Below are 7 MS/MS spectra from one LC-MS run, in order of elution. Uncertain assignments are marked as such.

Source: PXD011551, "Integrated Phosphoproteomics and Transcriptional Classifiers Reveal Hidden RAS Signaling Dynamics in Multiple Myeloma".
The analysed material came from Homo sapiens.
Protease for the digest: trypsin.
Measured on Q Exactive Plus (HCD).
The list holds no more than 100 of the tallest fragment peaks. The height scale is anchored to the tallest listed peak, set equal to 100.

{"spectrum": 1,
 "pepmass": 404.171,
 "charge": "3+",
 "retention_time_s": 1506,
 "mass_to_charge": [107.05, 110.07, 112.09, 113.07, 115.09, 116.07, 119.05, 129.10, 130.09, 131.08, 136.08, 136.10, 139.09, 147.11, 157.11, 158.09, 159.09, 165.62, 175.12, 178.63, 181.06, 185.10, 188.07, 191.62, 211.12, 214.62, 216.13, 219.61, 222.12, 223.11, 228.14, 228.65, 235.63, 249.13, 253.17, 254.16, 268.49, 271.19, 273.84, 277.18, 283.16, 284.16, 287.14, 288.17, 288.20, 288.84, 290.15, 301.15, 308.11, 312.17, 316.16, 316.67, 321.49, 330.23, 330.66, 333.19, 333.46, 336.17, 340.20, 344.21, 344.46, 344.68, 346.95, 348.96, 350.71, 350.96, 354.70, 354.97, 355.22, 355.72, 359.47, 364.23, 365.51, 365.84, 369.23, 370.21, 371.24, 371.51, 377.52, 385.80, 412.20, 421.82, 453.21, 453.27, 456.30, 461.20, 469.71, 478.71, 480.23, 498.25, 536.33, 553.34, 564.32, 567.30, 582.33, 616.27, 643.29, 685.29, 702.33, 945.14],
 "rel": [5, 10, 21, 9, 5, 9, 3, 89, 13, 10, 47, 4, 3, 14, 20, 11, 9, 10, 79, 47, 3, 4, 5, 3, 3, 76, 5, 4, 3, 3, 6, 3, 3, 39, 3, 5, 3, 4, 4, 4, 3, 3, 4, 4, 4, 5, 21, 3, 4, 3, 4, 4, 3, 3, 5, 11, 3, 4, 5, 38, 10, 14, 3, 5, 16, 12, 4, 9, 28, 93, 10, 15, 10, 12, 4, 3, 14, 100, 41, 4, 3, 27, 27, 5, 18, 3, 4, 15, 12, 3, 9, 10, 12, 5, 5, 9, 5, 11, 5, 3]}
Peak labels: y1 = 175.12, y2 = 290.15, y3 = 453.21, y4 = 616.27, b2++ = 157.11, b3++ = 214.62, y1-NH3 = 158.09, y5-H3PO4 = 685.29, y7-H3PO4++ = 478.71, b4-H3PO4++ = 249.13, b5-H3PO4++ = 330.66, b6-H3PO4++ = 412.20, b7-H3PO4++ = 469.71, precursor-H3PO4+++ = 371.51, imm. R-NH3 = 112.09, imm. Y = 136.08
Top candidate: RRDS[+79.9663]YYDR (99%)
Molecular formula: C47H72N17O19P
Calculated monoisotopic mass: 1209.4928 Da
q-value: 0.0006
Species: Homo sapiens

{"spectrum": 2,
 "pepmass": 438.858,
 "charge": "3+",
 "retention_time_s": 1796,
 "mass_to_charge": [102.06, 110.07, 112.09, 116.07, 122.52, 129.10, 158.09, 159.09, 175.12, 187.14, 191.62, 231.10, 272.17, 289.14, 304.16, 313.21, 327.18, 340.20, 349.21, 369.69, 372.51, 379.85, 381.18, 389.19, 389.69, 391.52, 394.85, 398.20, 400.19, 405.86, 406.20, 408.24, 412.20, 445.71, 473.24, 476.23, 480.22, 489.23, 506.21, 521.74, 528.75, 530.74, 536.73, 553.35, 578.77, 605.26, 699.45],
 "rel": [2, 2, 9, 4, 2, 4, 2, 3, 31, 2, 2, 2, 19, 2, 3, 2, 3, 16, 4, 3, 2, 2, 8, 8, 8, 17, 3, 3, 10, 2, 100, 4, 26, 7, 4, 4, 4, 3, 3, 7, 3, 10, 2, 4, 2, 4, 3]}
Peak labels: y1 = 175.12, y3 = 476.23, y4 = 605.26, y5++ = 381.18, y6++ = 445.71, y1-NH3 = 158.09, y7-H3PO4++ = 480.22, b3-H3PO4 = 327.18, b8-H3PO4++ = 521.74, precursor-H3PO4+++ = 406.20, imm. E = 102.06, imm. R-NH3 = 112.09, imm. W = 159.09
Top candidate: TRS[+79.9663]EREWDR (70%); T[+79.9663]RSEREWDR (30%)
Species: Homo sapiens

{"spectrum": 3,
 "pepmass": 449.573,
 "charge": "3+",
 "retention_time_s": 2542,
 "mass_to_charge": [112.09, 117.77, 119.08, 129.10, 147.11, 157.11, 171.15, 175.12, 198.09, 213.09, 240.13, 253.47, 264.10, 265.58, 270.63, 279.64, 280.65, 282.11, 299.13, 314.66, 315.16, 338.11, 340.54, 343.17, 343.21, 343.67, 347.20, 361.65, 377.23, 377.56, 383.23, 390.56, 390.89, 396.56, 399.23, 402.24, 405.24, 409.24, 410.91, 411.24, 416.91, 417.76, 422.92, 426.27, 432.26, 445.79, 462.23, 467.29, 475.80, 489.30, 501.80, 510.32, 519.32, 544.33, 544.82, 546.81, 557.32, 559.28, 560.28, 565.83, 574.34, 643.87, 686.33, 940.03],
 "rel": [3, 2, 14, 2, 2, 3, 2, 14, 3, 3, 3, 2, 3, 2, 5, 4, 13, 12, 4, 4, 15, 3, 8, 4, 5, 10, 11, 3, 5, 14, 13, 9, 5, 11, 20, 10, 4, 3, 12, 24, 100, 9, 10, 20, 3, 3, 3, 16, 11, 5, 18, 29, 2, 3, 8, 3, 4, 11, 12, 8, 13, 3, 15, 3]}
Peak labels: y1 = 175.12, y3 = 343.21, y7++ = 426.27, y8++ = 475.80, y1-H2O = 157.11, y7-NH3++ = 417.76, y8-NH3++ = 467.29, y9-H3PO4++ = 510.32, y10-H3PO4++ = 574.34, b2-NH3 = 213.09, b3-H3PO4 = 299.13, precursor-H3PO4+++ = 416.91, imm. R-NH3 = 112.09
Top candidate: TQS[+79.9663]VPVRRPAR (95%)
Molecular formula: C53H96N21O18P
Calculated monoisotopic mass: 1345.6980 Da
Species: Homo sapiens

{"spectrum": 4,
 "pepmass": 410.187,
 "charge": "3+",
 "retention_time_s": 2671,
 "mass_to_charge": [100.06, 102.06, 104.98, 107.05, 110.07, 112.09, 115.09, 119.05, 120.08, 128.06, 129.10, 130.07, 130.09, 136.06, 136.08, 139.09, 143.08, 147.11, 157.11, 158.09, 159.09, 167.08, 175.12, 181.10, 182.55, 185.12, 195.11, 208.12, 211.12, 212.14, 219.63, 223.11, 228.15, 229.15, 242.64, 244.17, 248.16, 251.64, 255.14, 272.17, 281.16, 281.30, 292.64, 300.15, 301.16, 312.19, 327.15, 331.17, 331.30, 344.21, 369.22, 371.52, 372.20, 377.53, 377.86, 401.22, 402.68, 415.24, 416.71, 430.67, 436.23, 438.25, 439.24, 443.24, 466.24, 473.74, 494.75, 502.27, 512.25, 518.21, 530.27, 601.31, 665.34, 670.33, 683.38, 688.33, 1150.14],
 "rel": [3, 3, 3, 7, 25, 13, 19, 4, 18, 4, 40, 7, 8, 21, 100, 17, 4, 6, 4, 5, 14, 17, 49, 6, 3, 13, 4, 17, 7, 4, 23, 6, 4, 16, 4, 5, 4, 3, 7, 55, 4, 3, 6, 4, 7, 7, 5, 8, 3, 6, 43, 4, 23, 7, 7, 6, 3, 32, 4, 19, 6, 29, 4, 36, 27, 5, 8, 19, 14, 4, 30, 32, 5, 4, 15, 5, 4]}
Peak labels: y1 = 175.12, y2 = 272.17, y3 = 369.22, y3++ = 185.12, b2 = 228.15, b4 = 372.20, b5 = 443.24, b6 = 530.27, b8++ = 430.67, y1-H2O = 157.11, y1-NH3 = 158.09, y2-NH3 = 255.14, y4-H2O = 518.21, y4-H3PO4++ = 219.63, y5-H3PO4 = 601.31, y5-H3PO4++ = 301.16, y6-H3PO4 = 688.33, b2-NH3 = 211.12, b6-H2O = 512.25, a4 = 344.21, a5 = 415.24, a6 = 502.27, precursor-H3PO4+++ = 377.53, internal-PP = 195.11, imm. R-NH3 = 112.09, imm. Y = 136.08, precursor-H3PO4+++ M+1 = 377.86
Top candidate: ARGSASYS[+79.9663]PPR (99%)
Molecular formula: C48H78N17O19P
Calculated monoisotopic mass: 1227.5398 Da
Species: Homo sapiens

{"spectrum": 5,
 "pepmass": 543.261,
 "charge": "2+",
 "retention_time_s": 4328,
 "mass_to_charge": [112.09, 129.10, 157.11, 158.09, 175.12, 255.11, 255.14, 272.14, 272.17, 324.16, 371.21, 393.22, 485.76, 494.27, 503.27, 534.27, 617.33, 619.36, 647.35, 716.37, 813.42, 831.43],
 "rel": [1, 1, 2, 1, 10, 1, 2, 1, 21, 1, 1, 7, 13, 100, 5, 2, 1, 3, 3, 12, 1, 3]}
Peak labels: y1 = 175.12, y2 = 272.17, b2 = 272.14, b3 = 371.21, b4 = 534.27, b5 = 647.35, y1-H2O = 157.11, y1-NH3 = 158.09, y2-NH3 = 255.14, y5-H3PO4 = 617.33, y7-H3PO4 = 831.43, b2-NH3 = 255.11, b6-H3PO4 = 716.37, b7-H3PO4 = 813.42, a5 = 619.36, precursor-H3PO4++ = 494.27, imm. R-NH3 = 112.09
Top candidate: RDVYLS[+79.9663]PR (99%)
Molecular formula: C44H73N14O16P
Calculated monoisotopic mass: 1084.5067 Da
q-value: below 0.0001

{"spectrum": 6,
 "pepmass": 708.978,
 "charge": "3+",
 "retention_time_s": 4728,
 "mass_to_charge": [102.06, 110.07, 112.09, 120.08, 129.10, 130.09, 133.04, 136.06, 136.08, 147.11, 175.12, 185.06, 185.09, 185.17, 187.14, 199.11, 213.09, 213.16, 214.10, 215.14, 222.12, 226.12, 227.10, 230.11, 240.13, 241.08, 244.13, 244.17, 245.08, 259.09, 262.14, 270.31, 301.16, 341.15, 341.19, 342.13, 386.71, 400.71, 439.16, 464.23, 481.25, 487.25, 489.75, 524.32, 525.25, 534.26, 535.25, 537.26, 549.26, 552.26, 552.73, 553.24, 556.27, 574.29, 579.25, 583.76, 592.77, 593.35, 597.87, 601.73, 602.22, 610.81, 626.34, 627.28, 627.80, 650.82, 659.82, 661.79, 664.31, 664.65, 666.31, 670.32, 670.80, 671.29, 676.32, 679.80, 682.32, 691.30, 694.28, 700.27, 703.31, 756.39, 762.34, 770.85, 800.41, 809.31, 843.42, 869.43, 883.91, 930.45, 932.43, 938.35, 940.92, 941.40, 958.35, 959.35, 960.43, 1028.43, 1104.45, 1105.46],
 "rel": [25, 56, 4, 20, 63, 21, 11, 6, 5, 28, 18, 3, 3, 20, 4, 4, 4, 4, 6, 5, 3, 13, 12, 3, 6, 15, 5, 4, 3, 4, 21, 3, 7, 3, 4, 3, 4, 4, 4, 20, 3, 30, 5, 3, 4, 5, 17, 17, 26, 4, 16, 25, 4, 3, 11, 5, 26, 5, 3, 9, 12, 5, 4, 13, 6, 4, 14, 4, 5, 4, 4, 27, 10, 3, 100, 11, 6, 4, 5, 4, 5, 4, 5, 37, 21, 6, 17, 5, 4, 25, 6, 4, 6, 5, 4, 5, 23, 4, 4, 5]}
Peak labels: y1 = 147.11, y2 = 262.14, y4 = 487.25, y4++ = 244.13, y8 = 941.40, y9 = 1028.43, b2 = 185.09, b3 = 341.19, b7 = 800.41, b7++ = 400.71, b8 = 960.43, b9++ = 549.26, b10++ = 592.77, b12++ = 679.80, y1-H2O = 129.10, y1-NH3 = 130.09, y5-H3PO4 = 556.27, y7-H3PO4 = 756.39, y8-H3PO4 = 843.42, y9-H3PO4 = 930.45, y10-H3PO4++ = 534.26, b10-H2O++ = 583.76, b11-H2O++ = 627.28, b12-H2O++ = 670.80, b12-NH3++ = 671.29, b14-H3PO4++ = 770.85, b17-H3PO4++ = 940.92, precursor-H3PO4+++ = 676.32, internal-PQ = 226.12, internal-PQD = 341.15, imm. H = 110.07, imm. R-NH3 = 112.09, imm. F = 120.08, imm. C(cam) = 133.04
Top candidate: SPRPQSFC[+57.0215]HSSSIS[+79.9663]PQDK (75%); SPRPQSFC[+57.0215]HSSS[+79.9663]ISPQDK (15%); SPRPQSFC[+57.0215]HSS[+79.9663]SISPQDK (5%)
Species: Homo sapiens

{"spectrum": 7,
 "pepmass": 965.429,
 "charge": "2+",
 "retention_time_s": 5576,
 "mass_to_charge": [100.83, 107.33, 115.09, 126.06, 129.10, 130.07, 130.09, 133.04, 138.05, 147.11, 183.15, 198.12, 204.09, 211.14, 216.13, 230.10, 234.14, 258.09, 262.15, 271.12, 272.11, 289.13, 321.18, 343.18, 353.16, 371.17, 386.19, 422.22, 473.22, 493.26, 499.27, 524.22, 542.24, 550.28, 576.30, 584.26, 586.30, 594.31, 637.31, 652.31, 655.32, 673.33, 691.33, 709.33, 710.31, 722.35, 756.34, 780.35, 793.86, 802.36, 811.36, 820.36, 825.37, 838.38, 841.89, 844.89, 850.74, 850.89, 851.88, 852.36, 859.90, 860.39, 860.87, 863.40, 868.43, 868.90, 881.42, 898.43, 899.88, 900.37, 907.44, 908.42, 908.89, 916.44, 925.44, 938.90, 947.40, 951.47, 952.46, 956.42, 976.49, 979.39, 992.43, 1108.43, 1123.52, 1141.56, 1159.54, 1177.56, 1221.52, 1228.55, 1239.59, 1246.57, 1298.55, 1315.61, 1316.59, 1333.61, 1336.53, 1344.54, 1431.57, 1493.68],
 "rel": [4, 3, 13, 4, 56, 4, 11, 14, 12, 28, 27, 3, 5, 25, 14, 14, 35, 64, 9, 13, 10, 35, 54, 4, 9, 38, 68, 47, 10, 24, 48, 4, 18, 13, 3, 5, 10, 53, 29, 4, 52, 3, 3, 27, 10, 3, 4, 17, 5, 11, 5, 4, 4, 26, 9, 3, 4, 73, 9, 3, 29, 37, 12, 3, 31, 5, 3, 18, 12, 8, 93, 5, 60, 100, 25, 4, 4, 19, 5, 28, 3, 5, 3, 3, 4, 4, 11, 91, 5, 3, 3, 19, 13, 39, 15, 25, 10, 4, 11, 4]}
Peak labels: y1 = 147.11, y2 = 234.14, y3 = 321.18, y4 = 422.22, y5 = 493.26, y6 = 594.31, y7 = 709.33, y8 = 838.38, y9 = 951.47, y11 = 1177.56, y14++ = 780.35, y16++ = 908.89, b2 = 211.14, b3 = 371.17, b4 = 499.27, b5 = 586.30, b8 = 979.39, b10 = 1221.52, y1-H2O = 129.10, y1-NH3 = 130.09, y2-H2O = 216.13, y6-H2O = 576.30, y7-H2O = 691.33, y8-H2O = 820.36, y11-H2O = 1159.54, y12-H3PO4 = 1246.57, y13-H3PO4 = 1333.61, y16-H3PO4++ = 859.90, y16-H2O++ = 899.88, y16-NH3++ = 900.37, b3-H2O = 353.16, b6-H3PO4 = 655.32, b8-H3PO4 = 881.42, a2 = 183.15, a3 = 343.18, precursor-H3PO4++ = 916.44, precursor-H2O++ = 956.42, internal-PC[+57.0215]-CO = 230.10, internal-PC[+57.0215] = 258.09, internal-C[+57.0215]K = 289.13, internal-PC[+57.0215]K = 386.19, internal-PC[+57.0215]KS = 473.22, internal-PELED = 584.26, imm. C(cam) = 133.04
Top candidate: IPC[+57.0215]KSS[+79.9663]PELEDTATSSK (99%)
Molecular formula: C76H129N20O34PS
Calculated monoisotopic mass: 1928.8438 Da
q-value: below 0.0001
Species: Homo sapiens